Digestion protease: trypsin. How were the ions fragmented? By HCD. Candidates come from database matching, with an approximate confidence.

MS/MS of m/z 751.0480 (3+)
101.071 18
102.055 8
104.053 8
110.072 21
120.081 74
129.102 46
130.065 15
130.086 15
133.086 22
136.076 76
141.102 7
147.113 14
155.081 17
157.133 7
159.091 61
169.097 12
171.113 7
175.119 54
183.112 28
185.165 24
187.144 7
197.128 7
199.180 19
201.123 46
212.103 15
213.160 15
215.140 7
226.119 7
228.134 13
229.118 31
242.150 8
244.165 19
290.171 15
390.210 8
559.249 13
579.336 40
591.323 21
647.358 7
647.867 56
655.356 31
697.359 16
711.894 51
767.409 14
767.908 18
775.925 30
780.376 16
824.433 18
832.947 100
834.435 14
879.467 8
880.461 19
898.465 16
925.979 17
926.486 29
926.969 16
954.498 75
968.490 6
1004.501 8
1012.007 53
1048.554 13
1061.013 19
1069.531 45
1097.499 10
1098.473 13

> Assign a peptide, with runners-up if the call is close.
  LDDGWNQIQFNLLDFTRR, 99%

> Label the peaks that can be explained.
101.071 = immonium Q, 120.081 = immonium F, 159.091 = immonium W, 175.119 = y_1, 201.123 = a_2, 228.134 = int NL, 229.118 = b_2, 242.150 = int QI, 290.171 = y_4++, 579.336 = y_4, 591.323 = y_9++, 655.356 = y_10++, 711.894 = y_11++, 767.409 = y_12-NH3++, 767.908 = y_12-NH3++ isotope, 775.925 = y_12++, 824.433 = y_13-NH3++, 832.947 = y_13++, 925.979 = y_14++, 926.486 = y_14++ isotope, 954.498 = y_15++, 1012.007 = y_16++, 1061.013 = y_17-NH3++, 1069.531 = y_17++

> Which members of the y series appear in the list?
y1, y4, y9, y10, y11, y12, y13, y14, y15, y16 and y17.

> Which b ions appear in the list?
b2.